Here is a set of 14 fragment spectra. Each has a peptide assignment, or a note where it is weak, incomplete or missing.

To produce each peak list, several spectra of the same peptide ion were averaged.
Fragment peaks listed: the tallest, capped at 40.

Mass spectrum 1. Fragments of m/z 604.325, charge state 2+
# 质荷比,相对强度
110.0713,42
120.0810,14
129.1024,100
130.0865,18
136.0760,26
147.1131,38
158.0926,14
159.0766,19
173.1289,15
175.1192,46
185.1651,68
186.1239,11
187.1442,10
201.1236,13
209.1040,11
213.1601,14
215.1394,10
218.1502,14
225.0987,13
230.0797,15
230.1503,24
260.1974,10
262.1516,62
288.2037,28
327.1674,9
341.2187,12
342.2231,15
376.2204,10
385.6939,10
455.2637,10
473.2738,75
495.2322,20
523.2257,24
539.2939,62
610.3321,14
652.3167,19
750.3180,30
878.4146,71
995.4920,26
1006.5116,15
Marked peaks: imm(H) (110.0713), y1-H2O (129.1024), y1-NH3 (130.0865), y1 (147.1131), a2 (185.1651), y2-NH3 (201.1236), b2 (213.1601), y2 (218.1502), PGTA internal (327.1674), y4 (376.2204), y5-H2O (455.2637), y5 (473.2738), y6 (610.3321), y10 (995.4920)
Putative peptide: IVGNN[Deamidated]VHPGTAK (low, 55%) / IVGN[Deamidated]NVHPGTAK (low, 40%)
Protein: Peptidase T (pepT, P29745)

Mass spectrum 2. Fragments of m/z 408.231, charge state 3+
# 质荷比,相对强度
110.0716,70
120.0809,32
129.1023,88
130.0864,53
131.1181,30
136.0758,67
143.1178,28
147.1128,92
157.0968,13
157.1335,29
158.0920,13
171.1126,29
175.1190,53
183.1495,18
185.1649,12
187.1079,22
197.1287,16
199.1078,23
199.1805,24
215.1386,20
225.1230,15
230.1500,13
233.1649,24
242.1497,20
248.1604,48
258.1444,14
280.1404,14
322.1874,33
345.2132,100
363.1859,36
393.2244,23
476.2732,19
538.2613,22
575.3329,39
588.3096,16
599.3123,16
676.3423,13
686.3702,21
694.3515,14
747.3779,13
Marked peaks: imm(H) (110.0716), y1-H2O (129.1023), y1-NH3 (130.0864), AV-CO internal (143.1178), y1 (147.1128), a2 (157.1335), AV internal (171.1126), PT internal (199.1078), y2-H2O (230.1500), y2 (248.1604), AHA internal (280.1404), b3 (322.1874), y3 (345.2132), b4 (393.2244), b7-H2O (676.3423), b7 (694.3515), b8-H2O (747.3779)
Putative peptide: IAHAVDSAIPTK (very high, 99%)
Mods: none; Bond coverage: 6 of 11; Protein: Dimethyl sulfoxide reductase DmsA (dmsA, P18775); Order not fixed by the main ion series: I1-H3, V5-S7, A8-I9

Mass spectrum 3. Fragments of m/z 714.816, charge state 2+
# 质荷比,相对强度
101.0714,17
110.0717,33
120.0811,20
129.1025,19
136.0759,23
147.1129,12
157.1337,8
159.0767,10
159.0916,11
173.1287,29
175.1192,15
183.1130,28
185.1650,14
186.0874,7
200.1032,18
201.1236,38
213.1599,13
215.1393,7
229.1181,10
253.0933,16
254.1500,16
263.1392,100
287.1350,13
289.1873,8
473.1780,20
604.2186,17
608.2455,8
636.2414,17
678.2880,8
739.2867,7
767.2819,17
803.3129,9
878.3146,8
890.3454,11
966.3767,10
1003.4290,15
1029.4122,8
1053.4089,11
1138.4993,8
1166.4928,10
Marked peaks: imm(Q) (101.0714), imm(H) (110.0717), imm(F) (120.0811), imm(Y) (136.0759), SA internal (159.0767), a2 (173.1287), b2-H2O (183.1130), AQ internal (200.1032), b2 (201.1236), HD internal (253.0933), b3-H2O (254.1500), y2 (263.1392), SAQ internal (287.1350), GYHD internal (473.1780), y5 (678.2880), b9 (1003.4290), y8 (1029.4122), a10 (1138.4993), b10 (1166.4928)
Putative peptide: ISAQMGYHDYPF (high, 90%)
Mods: none; Bond coverage: 5 of 11; Protein: HTH-type transcriptional regulator KdgR (kdgR, P76268); Order not fixed by the main ion series: I1-S2, A3-Q4, M5-Y7, H8-D9, P11-F12

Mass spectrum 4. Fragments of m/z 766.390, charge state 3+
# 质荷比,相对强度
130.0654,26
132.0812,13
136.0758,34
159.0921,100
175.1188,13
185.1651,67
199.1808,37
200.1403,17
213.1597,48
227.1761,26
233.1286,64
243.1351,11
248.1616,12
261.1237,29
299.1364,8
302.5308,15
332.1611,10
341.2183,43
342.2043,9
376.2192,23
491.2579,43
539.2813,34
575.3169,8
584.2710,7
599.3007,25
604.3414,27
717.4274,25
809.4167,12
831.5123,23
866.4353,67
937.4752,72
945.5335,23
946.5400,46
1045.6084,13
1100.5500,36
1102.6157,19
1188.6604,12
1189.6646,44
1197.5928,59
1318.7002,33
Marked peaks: imm(Y) (136.0758), imm(W) (159.0921), a2 (199.1808), b2 (227.1761), PY-CO internal (233.1286), y2 (248.1616), PY internal (261.1237), PYA internal (332.1611), b3 (341.2183), y4 (376.2192), y5 (539.2813), y12^2 (599.3007), y8 (809.4167), y9 (866.4353), y10 (937.4752)
Putative peptide: IINIGSTAGSWPYAGGNVYGATK (high, 90%)
Mods: none; Bond coverage: 9 of 22; Protein: NADP-dependent 3-hydroxy acid dehydrogenase YdfG (ydfG, P39831); Order not fixed by the main ion series: I4-W11, P12-Y13, G16-V18, G20-A21, T22-K23

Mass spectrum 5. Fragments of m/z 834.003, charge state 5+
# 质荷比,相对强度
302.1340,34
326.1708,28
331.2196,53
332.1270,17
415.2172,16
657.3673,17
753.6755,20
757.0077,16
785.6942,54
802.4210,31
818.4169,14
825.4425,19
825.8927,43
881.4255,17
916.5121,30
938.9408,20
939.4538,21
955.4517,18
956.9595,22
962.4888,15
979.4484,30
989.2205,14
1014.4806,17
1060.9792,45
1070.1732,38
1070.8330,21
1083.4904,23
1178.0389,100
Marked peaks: TEA internal (302.1340), b3-H2O (326.1708), y2 (331.2196), EAM internal (332.1270), b4 (415.2172), y19^3 (785.6942), y13^2 (825.8927), y16^2 (979.4484), y17^2 (1060.9792), y19^2 (1178.0389)
Putative peptide: ITEAMVADKPWIEDVIPHYYGSEWYVAHNASFDRR (low, 60%)

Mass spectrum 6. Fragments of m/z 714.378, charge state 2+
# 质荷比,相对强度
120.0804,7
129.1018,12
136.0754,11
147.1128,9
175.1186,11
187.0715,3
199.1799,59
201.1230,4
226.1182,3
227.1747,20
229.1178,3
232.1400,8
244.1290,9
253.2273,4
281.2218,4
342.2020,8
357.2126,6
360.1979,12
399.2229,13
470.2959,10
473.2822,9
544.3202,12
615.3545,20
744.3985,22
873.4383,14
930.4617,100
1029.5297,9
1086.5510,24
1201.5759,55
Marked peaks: y1 (175.1186), GE internal (187.0715), a2 (199.1799), ID-CO internal (201.1230), b2 (227.1747), ID internal (229.1178), y2 (232.1400), b3 (342.2020), y3 (360.1979), b4 (399.2229), y4 (473.2822), y5 (544.3202), y6 (615.3545), y7 (744.3985), y8 (873.4383), y9 (930.4617), y10 (1029.5297), y11 (1086.5510), y12 (1201.5759)
Putative peptide: IIDGVGEEAAIQGR (very high, 99%)
Mods: none; Bond coverage: 12 of 13; Protein: Chaperonin GroEL (groEL, P0A6F5); Order not fixed by the main ion series: none

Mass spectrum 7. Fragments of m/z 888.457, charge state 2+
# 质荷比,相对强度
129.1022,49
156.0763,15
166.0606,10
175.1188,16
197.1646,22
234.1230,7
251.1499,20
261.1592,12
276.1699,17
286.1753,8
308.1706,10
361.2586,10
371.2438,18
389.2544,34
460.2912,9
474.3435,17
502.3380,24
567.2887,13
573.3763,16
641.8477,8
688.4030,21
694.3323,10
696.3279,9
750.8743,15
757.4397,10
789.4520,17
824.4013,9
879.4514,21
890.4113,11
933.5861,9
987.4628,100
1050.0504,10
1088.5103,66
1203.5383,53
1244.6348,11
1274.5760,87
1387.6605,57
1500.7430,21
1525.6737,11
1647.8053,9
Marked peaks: y1 (175.1188), FI internal (261.1592), b2 (276.1699), a3 (361.2586), b3-H2O (371.2438), b3 (389.2544), a4 (474.3435), b4 (502.3380), y4 (567.2887), b5 (573.3763), b6 (688.4030), y12^2 (694.3323), y5 (696.3279), b13^2 (750.8743), b7 (789.4520), y14^2 (824.4013), prec-H2O^2 (879.4514), y7 (890.4113), y8 (987.4628), y9 (1088.5103), y10 (1203.5383), y11 (1274.5760), y12 (1387.6605), b13 (1500.7430), y14 (1647.8053)
Putative peptide: KFIIADTPGHEQYTR (very high, 99%)
Mods: none; Bond coverage: 12 of 14; Protein: Sulfate adenylyltransferase subunit 1 (cysN, P23845); Order not fixed by the main ion series: G9-H10, Q12-Y13

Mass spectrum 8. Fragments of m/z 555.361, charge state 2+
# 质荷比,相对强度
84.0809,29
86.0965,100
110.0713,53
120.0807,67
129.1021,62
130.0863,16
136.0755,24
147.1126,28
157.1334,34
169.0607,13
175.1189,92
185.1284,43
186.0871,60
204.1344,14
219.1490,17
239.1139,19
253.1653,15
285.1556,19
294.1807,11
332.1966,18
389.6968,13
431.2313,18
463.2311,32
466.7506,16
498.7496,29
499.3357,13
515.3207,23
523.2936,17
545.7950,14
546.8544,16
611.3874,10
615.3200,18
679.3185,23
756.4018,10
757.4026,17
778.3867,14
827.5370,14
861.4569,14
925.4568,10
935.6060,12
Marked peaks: imm(K-NH3) (84.0809), imm(L/I) (86.0965), y1 (175.1189), b2-NH3 (253.1653), y4 (499.3357), prec-NH3^2 (546.8544), b5 (611.3874), b8 (935.6060)
Putative peptide: IRVIEPVKR (high, 90%)
Mods: none; Bond coverage: 2 of 8; Protein: Tryptophanase (tnaA, P0A853); Order not fixed by the main ion series: I1-E5, P6-K8

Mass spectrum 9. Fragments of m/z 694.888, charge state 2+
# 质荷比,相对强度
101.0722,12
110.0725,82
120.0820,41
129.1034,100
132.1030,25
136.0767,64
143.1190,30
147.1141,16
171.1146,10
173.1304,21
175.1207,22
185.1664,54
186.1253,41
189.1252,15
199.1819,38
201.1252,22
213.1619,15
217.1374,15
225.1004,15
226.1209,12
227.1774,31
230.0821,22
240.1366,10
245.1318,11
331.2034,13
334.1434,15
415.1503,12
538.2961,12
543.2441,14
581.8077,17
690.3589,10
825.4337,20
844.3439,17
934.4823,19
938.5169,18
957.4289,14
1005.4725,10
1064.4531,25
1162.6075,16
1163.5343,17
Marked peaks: imm(Q) (101.0722), imm(H) (110.0725), imm(F) (120.0820), y1 (175.1207), a2 (199.1819), b2 (227.1774), y8^2 (538.2961), y9^2 (581.8077), y6 (825.4337), y7 (938.5169), y9 (1162.6075)
Putative peptide: IISHIDQFFIR (very high, 99%)
Mods: none; Bond coverage: 5 of 10; Protein: DNA-binding transcriptional repressor Mlc (mlc, P50456); Order not fixed by the main ion series: D6-I10

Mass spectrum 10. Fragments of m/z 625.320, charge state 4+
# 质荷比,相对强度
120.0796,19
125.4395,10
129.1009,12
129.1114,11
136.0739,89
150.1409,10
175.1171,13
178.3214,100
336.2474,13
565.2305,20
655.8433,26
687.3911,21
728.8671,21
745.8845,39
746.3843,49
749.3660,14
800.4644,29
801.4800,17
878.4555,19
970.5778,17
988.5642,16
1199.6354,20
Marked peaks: imm(R) (129.1114), imm(Y) (136.0739), y1 (175.1171), y11-NH3^2 (655.8433), y5 (687.3911), y12^2 (745.8845), y12^2+i (746.3843), y6 (800.4644), y6+i (801.4800), y8 (970.5778), y10 (1199.6354)
Putative peptide: IDTATELTYYQNDGILHYVIR (high, 90%)
Mods: none; Bond coverage: 6 of 20; Protein: Aconitate hydratase A (acnA, P25516); Order not fixed by the main ion series: I1-Y9, Y10-Q11, N12-D13, G14-I15, H17-I20

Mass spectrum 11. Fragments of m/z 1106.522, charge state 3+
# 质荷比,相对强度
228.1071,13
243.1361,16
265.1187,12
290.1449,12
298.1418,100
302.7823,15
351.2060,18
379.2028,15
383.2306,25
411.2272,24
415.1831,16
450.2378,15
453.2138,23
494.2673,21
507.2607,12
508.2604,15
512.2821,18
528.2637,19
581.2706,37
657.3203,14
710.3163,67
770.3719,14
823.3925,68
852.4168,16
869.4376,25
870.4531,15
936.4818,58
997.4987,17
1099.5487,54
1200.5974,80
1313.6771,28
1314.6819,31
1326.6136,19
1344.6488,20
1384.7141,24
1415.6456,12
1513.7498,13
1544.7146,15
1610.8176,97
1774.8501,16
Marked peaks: b2 (243.1361), TY internal (265.1187), y2 (290.1449), PEA internal (298.1418), PEAI internal (411.2272), b4 (415.1831), y3 (453.2138), b5 (528.2637), y4 (581.2706), y5 (710.3163), y6 (823.3925), b8-H2O (852.4168), y7 (936.4818), y8 (1099.5487), y9 (1200.5974), y10 (1313.6771), y10+i (1314.6819), b12-H2O (1326.6136), b12 (1344.6488), y11 (1384.7141), b13 (1415.6456), y12 (1513.7498), b14 (1544.7146), y13 (1610.8176)
Putative peptide: IEDGIN[Deamidated]QVQC[Carbamidomethyl]SVAEYPEAITYLLEQYDR (high, 85%) / IEDGINQVQ[Deamidated]C[Carbamidomethyl]SVAEYPEAITYLLEQYDR (very low, 15%)
Mods: deamidation on N6 and carbamidomethylation on C10; Bond coverage: 18 of 27; Protein: RNA polymerase sigma factor RpoD (rpoD, P00579); Order not fixed by the main ion series: I1-E2, D3-G4, N6-V12, D27-R28

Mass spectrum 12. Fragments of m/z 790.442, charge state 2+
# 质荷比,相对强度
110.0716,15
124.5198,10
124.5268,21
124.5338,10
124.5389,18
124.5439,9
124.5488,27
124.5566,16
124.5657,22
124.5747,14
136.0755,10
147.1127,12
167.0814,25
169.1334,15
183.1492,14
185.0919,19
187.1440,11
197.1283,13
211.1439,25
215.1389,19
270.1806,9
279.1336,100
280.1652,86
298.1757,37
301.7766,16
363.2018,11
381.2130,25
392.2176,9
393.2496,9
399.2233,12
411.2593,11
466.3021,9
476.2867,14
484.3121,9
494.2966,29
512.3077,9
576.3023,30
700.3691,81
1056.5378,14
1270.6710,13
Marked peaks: y1 (147.1127), a2 (183.1492), b2 (211.1439), PVT-H2O internal (280.1652), PVT internal (298.1757), b4-H2O (393.2496), b4 (411.2593), y6 (700.3691), y9 (1056.5378), y11 (1270.6710)
Putative peptide: IPVTLDQIPPEMVK (high, 90%)
Mods: none; Bond coverage: 6 of 13; Protein: Penicillin-binding protein 1A (mrcA, P02918); Order not fixed by the main ion series: I1-P2, D6-I8, P9-V13

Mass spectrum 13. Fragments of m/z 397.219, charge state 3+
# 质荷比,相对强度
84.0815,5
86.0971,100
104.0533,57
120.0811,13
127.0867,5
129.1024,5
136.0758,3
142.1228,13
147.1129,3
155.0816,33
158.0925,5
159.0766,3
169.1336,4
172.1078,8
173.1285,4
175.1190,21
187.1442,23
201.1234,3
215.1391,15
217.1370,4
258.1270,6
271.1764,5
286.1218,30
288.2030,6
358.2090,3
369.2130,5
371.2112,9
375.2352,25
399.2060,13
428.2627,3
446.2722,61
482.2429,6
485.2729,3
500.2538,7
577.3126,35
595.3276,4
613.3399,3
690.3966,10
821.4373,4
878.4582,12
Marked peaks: imm(L/I) (86.0971), imm(M) (104.0533), PG-CO internal (127.0867), PG internal (155.0816), y1-NH3 (158.0925), AS internal (159.0766), SL-CO internal (173.1285), y1 (175.1190), a2 (187.1442), SL internal (201.1234), b2 (215.1391), y2-NH3 (271.1764), PGM internal (286.1218), y2 (288.2030), y3-NH3 (358.2090), b4 (369.2130), y3 (375.2352), PGML internal (399.2060), y4-H2O (428.2627), y4 (446.2722), b5-H2O (482.2429), b5 (500.2538), y5 (577.3126), b6-H2O (595.3276), b6 (613.3399), y6 (690.3966), y7 (821.4373), y8 (878.4582)
Putative peptide: ITPGMLMASLR (very high, 99%)
Mods: none; Bond coverage: 9 of 10; Protein: Dihydroxy-acid dehydratase (ilvD, P05791); Order not fixed by the main ion series: I1-T2

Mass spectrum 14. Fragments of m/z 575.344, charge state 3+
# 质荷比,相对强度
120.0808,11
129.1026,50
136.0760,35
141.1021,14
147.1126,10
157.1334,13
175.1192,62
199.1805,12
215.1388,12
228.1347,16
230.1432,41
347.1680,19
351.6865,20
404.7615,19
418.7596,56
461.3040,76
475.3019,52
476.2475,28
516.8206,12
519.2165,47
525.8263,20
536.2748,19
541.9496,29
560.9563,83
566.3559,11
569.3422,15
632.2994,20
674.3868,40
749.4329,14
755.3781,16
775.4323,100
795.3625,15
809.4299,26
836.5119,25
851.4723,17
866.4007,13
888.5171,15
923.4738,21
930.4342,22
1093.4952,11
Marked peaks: y1 (175.1192), a2 (199.1805), IT internal (215.1388), b7^2 (418.7596), b8^2 (475.3019), y4 (476.2475), b9-H2O^2 (516.8206), b9^2 (525.8263), b10-H2O^2 (566.3559), prec-H2O^3 (569.3422), y6 (674.3868), y13^2 (749.4329), y7 (775.4323), b7 (836.5119), y8 (888.5171)
Putative peptide: ILKRTSHITVVVSDR (high, 90%)
Mods: none; Bond coverage: 6 of 14; Protein: Large ribosomal subunit protein uL22 (rplV, P61175); Order not fixed by the main ion series: K3-H7, V12-D14

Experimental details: The biological source of the sample is Escherichia coli. The data were collected using HCD fragmentation.